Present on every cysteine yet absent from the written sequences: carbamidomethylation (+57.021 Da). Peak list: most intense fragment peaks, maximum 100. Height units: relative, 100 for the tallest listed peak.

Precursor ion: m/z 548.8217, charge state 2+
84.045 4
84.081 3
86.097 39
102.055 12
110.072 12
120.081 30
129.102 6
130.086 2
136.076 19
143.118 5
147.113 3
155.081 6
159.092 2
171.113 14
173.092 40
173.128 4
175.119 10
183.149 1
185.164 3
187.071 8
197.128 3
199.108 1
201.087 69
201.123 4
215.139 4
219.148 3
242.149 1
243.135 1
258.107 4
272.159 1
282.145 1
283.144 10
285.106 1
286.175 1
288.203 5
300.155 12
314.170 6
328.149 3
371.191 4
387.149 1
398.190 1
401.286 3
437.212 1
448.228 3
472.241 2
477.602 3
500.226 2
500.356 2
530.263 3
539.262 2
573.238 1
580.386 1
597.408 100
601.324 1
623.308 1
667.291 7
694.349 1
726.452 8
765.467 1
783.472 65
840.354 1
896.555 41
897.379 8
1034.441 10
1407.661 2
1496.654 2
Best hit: AELGEPVILR (very strong, 99%)
Error: +0.0 ppm; Intensity explained: 72%; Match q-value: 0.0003; Measured neutral mass: 1095.629 Da
Peak labels: 84.05 = Imm-E-H2O | 86.10 = Imm-L/I | 102.06 = Imm-E | 143.12 = int LG-CO | 171.11 = int LG | 173.09 = a2 | 175.12 = y1 | 187.07 = int GE | 197.13 = int PV | 201.09 = b2 | 215.14 = int EL-CO | 243.14 = int EL | 282.15 = int ELG-H2O | 286.18 = a3 | 288.20 = y2 | 300.16 = int ELG | 314.17 = b3 | 371.19 = b4 | 401.29 = y3 | 500.36 = y4 | 580.39 = y5-NH3 | 597.41 = y5 | 726.45 = y6 | 765.47 = y7-H2O | 783.47 = y7 | 896.56 = y8

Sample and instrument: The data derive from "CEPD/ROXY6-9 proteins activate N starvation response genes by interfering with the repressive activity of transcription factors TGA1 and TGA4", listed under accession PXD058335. This one is from Arabidopsis thaliana. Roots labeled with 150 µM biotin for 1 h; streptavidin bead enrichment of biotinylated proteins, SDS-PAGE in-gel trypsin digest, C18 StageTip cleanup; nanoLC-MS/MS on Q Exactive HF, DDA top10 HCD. Recorded for this sample: strain: Col-0; material: root; treatment: biotin 150 µM, 1 h; extract: streptavidin pull-down of biotinylated proteins. Proteins were proteolysed with trypsin. The measurements were made on Q Exactive HF. These are deconvoluted peaks, so an ion of higher charge, the precursor included, can appear at its 1+ m/z.